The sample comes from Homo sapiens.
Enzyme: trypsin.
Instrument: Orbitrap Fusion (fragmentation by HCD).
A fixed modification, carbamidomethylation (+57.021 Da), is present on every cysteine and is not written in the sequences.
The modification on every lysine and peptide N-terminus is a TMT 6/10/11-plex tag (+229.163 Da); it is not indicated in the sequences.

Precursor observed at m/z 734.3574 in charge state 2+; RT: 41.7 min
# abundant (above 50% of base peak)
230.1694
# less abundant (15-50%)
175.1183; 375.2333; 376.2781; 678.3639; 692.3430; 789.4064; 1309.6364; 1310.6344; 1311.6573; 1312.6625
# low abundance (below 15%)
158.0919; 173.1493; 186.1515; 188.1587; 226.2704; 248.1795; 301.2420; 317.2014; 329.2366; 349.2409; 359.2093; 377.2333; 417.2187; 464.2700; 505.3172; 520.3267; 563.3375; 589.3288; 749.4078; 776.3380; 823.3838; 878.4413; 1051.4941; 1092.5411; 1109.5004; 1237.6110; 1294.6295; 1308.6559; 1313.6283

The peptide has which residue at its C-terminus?
It is arginine (R).

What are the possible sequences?
EAFN[Deamidated]MIDQNR
Assignment confidence: 95%

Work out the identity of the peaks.
y1-NH3 158.0919 | y1 175.1183 | intact tag 230.1694 | b1 359.2093 | y3 417.2187 | b4 692.3430 | b5 823.3838 | b7 1051.4941 | y9 1109.5004